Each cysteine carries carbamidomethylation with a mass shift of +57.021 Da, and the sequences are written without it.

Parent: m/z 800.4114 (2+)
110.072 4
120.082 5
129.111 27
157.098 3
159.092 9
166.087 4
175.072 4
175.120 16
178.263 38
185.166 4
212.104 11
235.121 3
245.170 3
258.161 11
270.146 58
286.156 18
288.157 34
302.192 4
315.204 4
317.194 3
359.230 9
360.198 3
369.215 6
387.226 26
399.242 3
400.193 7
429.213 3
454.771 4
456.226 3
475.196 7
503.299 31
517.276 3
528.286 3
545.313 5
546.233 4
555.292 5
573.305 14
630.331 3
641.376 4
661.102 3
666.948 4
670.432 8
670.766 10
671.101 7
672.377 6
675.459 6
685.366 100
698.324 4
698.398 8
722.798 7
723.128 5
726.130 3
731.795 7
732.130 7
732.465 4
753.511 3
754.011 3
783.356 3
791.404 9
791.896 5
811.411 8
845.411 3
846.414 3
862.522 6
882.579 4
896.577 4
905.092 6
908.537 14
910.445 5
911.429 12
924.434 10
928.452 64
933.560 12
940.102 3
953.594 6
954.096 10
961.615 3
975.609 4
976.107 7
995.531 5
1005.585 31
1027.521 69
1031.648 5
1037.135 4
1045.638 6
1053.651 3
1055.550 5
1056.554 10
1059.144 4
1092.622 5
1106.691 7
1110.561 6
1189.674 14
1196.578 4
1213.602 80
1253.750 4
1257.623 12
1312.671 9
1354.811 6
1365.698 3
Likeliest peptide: SSLVWVQDPAEAAAR
Assignment confidence: confident
Lower-ranked matches: none close
Modified residues: none
Formula: C70H110N20O23
Monoisotopic mass: 1598.8053 Da
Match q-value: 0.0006
Protein: Probable 2-octaprenyl-6-methoxyphenol hydroxylase protein (RHE_CH01962, Q2K8T8)
Position in protein: 171-185
Species: Rhizobium etli
Stretches of unproven order: Q7-D8, P9-A10, E11-A12
Peak labels: y1 +R 175.120, y3 +AA 317.194, y5 +EA 517.276, y7 +PA 685.366, y9 +QD 928.452, y10 +V 1027.521, y11 +W 1213.602, y12 +V 1312.671, b2 +SS 175.072, b3 +L 288.157, b4 +V 387.226, b5 +W 573.305, b6 +V 672.377, y9-H2O 910.445, y9-NH3 911.429, y11-NH3 1196.578, b3-H2O 270.146, b4-H2O 369.215, b5-H2O 555.292, a4 359.230, a5 545.313, p-H2O++ 791.404, p-NH3++ 791.896, int. VW-CO 258.161, int. VW 286.156, int. LVW 399.242, W immonium 159.092

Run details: Sample: Rhizobium etli CFN 42. Conditions of this sample: strain: CFN42; material: bacteroids from root nodules; setting: symbiosis with Phaseolus vulgaris; time: 18 days post-inoculation. Digestion: trypsin. Spectra from LTQ, fragmentation method HCD.